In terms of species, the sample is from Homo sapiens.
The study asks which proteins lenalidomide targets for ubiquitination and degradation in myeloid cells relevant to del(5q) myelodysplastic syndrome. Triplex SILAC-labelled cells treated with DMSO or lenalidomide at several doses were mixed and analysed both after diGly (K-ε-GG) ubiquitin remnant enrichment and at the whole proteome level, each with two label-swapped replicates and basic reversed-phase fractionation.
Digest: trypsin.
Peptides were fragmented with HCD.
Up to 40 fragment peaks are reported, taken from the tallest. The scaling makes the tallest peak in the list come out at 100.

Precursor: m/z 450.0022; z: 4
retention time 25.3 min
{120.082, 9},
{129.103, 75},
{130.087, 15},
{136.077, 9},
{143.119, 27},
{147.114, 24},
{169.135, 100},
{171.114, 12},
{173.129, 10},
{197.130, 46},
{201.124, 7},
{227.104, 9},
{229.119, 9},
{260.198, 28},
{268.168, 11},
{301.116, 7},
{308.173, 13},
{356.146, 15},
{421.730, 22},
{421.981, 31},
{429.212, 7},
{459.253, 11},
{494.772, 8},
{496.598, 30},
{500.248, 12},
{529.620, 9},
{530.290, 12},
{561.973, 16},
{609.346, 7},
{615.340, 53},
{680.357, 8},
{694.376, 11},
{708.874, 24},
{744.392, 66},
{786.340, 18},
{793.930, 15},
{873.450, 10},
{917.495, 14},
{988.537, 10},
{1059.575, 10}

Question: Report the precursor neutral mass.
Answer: That works out to 1795.980 Da: (m/z − 1.00728) × 4.

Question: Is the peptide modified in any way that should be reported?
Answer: No modifications to list.

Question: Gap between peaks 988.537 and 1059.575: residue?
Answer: Gap 71.038: alanine (A), residue mass 71.037.

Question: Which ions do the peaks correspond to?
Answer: y1 +K 147.11, y2 +I 260.20, y5 +PEE 615.34, y5++ 308.17, y8 +SSK 917.50, y8++ 459.25, y9 +A 988.54, y9++ 494.77, y10 +A 1059.58, y10++ 530.29, y13++ +GDK 680.36, y14++ +G 708.87, y15++ +A 744.39, y15+++ 496.60, y16++ +V 793.93, y16+++ 529.62, y17+++ +P 561.97, y17++++ 421.73, y1-H2O 129.10, y1-NH3 130.09, int VA-CO 143.12, int PV-CO 169.14, int VA 171.11, int PV 197.13, int PE 227.10, int PVA 268.17, int AGGD 301.12, int PEE 356.15, y17++++ M+1 421.98

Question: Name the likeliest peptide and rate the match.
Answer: IPVAGGDKAASSKPEEIK (prob. 99%)